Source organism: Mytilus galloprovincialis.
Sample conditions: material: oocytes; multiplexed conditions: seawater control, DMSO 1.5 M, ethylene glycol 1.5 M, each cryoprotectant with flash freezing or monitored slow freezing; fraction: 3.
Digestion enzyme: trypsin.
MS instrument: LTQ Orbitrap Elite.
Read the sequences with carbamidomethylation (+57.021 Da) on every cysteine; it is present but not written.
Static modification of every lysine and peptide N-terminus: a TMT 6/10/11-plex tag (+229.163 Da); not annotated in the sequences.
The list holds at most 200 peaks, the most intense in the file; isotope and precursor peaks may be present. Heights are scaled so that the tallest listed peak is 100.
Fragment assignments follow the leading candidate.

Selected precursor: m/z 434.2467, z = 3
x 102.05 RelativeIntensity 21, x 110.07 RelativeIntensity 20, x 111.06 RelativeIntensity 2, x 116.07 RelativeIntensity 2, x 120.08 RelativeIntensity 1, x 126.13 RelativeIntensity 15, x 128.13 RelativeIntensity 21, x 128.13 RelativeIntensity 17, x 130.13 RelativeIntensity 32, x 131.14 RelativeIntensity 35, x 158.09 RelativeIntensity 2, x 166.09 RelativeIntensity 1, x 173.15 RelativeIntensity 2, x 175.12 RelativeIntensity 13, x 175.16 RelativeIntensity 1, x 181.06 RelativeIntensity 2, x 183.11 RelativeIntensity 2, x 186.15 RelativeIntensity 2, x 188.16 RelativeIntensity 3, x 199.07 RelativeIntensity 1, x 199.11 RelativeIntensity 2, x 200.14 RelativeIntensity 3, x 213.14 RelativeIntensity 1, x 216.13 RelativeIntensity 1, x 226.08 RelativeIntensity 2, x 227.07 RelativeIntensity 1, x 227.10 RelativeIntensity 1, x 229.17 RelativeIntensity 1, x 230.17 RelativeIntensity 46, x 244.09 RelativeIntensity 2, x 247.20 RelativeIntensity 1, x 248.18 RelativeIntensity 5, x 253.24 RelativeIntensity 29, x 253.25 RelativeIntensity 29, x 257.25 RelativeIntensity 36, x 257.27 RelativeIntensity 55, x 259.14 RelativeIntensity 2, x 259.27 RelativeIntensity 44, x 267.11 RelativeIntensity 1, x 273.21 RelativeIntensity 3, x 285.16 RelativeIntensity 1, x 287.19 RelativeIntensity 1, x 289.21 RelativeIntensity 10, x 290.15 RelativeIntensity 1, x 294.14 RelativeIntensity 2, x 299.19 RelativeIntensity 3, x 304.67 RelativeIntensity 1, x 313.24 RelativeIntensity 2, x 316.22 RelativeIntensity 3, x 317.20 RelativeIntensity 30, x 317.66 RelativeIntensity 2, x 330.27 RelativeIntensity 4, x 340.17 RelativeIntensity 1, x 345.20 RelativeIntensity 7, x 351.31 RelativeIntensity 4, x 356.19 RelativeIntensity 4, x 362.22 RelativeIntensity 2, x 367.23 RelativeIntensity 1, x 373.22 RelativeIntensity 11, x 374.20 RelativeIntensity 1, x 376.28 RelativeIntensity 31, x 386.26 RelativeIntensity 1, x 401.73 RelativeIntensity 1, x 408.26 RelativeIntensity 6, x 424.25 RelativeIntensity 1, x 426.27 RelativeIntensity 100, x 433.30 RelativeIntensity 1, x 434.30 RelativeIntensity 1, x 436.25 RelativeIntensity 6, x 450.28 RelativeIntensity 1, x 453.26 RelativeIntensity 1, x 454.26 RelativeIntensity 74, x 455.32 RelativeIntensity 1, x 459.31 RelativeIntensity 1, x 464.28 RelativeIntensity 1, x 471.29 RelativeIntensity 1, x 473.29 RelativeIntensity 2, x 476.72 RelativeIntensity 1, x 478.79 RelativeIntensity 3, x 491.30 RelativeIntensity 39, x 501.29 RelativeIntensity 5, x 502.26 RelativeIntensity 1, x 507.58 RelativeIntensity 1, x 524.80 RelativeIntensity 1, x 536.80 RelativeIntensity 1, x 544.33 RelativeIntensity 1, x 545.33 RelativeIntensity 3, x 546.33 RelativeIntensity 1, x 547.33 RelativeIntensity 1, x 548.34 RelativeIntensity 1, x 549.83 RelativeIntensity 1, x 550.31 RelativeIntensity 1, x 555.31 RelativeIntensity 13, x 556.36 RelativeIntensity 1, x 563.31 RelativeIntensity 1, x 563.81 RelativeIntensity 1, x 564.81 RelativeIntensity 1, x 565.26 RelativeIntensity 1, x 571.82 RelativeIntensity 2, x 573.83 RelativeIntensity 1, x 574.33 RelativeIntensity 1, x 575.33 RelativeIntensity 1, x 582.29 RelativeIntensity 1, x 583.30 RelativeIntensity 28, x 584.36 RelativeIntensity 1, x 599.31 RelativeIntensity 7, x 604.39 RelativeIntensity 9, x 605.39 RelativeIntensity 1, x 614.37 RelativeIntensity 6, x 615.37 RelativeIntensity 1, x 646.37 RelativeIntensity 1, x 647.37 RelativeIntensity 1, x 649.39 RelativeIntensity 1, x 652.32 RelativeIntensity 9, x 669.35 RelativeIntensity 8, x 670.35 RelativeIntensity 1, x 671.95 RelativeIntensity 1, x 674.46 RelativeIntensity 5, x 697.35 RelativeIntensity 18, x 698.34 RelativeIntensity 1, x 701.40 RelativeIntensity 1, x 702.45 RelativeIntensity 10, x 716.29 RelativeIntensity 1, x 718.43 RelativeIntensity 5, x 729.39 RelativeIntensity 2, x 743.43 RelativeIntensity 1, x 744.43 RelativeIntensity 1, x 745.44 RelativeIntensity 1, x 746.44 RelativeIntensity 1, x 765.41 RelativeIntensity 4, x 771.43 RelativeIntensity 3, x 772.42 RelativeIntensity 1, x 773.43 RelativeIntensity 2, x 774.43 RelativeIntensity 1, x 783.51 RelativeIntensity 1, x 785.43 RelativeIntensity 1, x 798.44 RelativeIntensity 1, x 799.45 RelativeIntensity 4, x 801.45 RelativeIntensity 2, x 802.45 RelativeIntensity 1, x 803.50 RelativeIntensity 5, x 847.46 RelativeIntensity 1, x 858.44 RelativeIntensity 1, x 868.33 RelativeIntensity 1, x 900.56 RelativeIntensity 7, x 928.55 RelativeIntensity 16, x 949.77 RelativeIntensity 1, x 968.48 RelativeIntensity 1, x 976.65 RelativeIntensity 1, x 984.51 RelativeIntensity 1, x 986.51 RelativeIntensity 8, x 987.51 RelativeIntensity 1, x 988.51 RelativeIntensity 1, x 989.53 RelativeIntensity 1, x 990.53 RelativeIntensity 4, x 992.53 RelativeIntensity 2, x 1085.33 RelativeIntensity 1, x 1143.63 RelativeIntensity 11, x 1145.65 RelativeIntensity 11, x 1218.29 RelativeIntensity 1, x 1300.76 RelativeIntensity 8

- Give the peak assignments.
  imm(E) = 102.05; imm(H) = 110.07; reporter = 126.13; reporter = 128.13; reporter = 128.13; reporter = 130.13; reporter = 131.14; int EN-H2O = 226.08; whole tag = 230.17; int EN = 244.09; int HE = 267.11; a1 = 289.21; b1 = 317.20; b4-H2O^2+ = 340.17; y1 = 376.28; a2 = 426.27; b2-H2O = 436.25; b2 = 454.26; y2-H2O = 473.29; y2 = 491.30; a3 = 555.31; b3 = 583.30; y3 = 604.39; y3 iso1 = 605.39; a4 = 669.35; a4 iso1 = 670.35; b4 = 697.35; y4-NH3 = 701.40; y4 = 718.43; y5 = 847.46

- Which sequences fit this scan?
  1. SHENIDK | almost certain

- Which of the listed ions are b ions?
  b1, b2, b3 and b4.

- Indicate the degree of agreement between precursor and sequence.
  -0.5 ppm, based on a calculated m/z of 434.2469.